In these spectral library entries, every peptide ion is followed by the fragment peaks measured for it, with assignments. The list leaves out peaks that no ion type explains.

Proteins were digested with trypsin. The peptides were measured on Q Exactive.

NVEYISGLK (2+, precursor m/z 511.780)
186.123 | 1.00 a2+
809.440 | 0.28 y7+
404.250 | 0.21 y4+
214.118 | 0.18 b2+
129.102 | 0.13 y1-H2O+
517.333 | 0.09 y5+
680.398 | 0.09 y6+
147.112 | 0.08 y1+
136.075 | 0.06 imm Y
791.430 | 0.05 y7-H2O+
201.123 | 0.05 IS internal
130.086 | 0.04 y1-NH3+
102.055 | 0.03 imm E
197.091 | 0.03 b2-NH3+
173.129 | 0.02 IS-CO internal
343.163 | 0.02 b3+
229.119 | 0.02 VE internal
317.220 | 0.02 y3+
Confidence: 0.99

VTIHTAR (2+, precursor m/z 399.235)
484.261 | 1.00 y4+
597.345 | 0.72 y5+
173.128 | 0.45 a2+
201.123 | 0.32 b2+
187.143 | 0.31 TI-CO internal
110.071 | 0.30 imm H
347.204 | 0.29 y3+
242.635 | 0.25 y4++
175.118 | 0.21 y1+
698.395 | 0.15 y6+
183.112 | 0.12 b2-H2O+
349.700 | 0.11 y6++
466.250 | 0.07 y4-H2O+
233.631 | 0.07 y4-H2O++
467.234 | 0.05 y4-NH3+
215.138 | 0.05 TI internal
251.151 | 0.04 IH internal
352.199 | 0.04 TIH internal
246.156 | 0.04 y2+
234.125 | 0.04 y4-NH3++
340.697 | 0.03 y6-H2O++
197.128 | 0.03 TI-H2O internal
223.155 | 0.03 IH-CO internal
580.319 | 0.03 y5-NH3+
Confidence: 0.99

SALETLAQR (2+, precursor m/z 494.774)
588.345 | 1.00 y5+
131.081 | 0.52 a2+
159.076 | 0.48 b2+
717.388 | 0.33 y6+
374.214 | 0.29 y3+
830.472 | 0.27 y7+
487.297 | 0.24 y4+
215.139 | 0.20 TL internal
175.118 | 0.18 y1+
243.134 | 0.14 LE internal
157.133 | 0.10 AL-CO internal
699.376 | 0.08 y6-H2O+
187.144 | 0.06 TL-CO internal
185.128 | 0.06 AL internal
272.161 | 0.04 b3+
570.334 | 0.03 y5-H2O+
102.055 | 0.03 imm E
812.461 | 0.03 y7-H2O+
406.734 | 0.03 y7-H2O++
571.321 | 0.03 y5-NH3+
401.203 | 0.03 b4+
344.182 | 0.03 LET internal
357.189 | 0.03 y3-NH3+
484.238 | 0.02 b5-H2O+
200.102 | 0.02 AQ internal
Confidence: 0.99